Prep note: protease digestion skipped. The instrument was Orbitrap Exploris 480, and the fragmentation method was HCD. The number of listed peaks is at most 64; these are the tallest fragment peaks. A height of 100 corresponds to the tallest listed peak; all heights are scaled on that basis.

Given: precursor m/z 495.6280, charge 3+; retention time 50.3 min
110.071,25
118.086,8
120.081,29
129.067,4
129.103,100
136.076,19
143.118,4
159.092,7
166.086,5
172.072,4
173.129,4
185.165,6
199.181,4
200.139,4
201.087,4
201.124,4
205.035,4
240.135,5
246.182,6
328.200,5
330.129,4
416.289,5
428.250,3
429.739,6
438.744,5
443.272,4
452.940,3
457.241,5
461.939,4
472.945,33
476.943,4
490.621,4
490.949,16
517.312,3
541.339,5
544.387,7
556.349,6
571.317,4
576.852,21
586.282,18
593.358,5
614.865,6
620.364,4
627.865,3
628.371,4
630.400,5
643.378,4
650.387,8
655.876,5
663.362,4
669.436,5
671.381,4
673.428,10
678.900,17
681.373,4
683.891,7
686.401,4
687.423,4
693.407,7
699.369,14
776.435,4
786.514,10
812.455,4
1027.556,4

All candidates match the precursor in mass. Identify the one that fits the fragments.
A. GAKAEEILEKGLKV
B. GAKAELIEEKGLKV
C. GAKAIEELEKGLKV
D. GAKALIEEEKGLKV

Pick A, GAKAEEILEKGLKV. A count of matched b and y ions gives 14 for A, 11 for B, 12 for C and 10 for D.

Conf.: 99%
Peak labels:
118.086 → y1
120.081 → b3-H2O++
129.067 → b2
240.135 → b3-NH3
246.182 → y2
328.200 → b4
330.129 → int. AEE
416.289 → y4
428.250 → int. LEKG
452.940 → y12+++
457.241 → b5
544.387 → y5
586.282 → b6
614.865 → y11++
673.428 → y6
678.900 → y12++
699.369 → b7
786.514 → y7
812.455 → b8